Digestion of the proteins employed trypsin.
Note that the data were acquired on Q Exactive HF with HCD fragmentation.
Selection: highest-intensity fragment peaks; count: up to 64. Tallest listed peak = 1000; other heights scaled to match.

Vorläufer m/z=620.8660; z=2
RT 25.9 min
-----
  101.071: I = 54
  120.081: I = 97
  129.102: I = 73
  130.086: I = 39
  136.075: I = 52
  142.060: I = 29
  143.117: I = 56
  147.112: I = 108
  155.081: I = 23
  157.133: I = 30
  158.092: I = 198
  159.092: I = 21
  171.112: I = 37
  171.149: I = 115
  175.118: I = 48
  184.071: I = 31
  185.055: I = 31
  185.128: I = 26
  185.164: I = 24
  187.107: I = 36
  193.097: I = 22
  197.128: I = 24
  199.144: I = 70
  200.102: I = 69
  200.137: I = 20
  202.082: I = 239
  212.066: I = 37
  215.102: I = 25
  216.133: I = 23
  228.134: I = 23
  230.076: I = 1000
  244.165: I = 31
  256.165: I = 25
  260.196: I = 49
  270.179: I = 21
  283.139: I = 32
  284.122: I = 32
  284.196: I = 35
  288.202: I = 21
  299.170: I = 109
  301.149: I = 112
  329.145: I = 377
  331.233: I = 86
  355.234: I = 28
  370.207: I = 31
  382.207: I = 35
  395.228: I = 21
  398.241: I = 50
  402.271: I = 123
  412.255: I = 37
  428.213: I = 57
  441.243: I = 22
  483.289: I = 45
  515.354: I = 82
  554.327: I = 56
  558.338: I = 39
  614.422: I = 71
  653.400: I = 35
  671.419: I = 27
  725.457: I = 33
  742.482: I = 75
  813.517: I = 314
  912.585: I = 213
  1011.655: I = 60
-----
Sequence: [Carbamidomethyl]-GDVVAQVIAALK
Confidence: moderate
Precursor neutral mass: 1239.717 Da
Ions assigned:
230.076: b2
329.145: b3
813.517: y8
202.082: a2
912.585: y9
402.271: y4
171.149: int. VV-28
301.149: a3
299.170: int. VAQ
147.112: y1
331.233: y3
515.354: y5
742.482: y7
129.102: y1-18
614.422: y6
199.144: int. VV
200.102: int. AQ
1011.655: y10
428.213: b4
143.117: int. VA-28
101.071: Q immonium
398.241: int. VVAQ
260.196: y2
130.086: y1-17
171.112: int. VA
212.066: b2-18
412.255: int. AQVI
187.107: int. DV-28
284.196: int. VIA
725.457: y7-17
157.133: int. IA-28
355.234: int. VIAA
185.128: int. IA
256.165: int. IAA
215.102: int. DV
228.134: int. QV
270.179: int. VVA
200.137: int. QV-28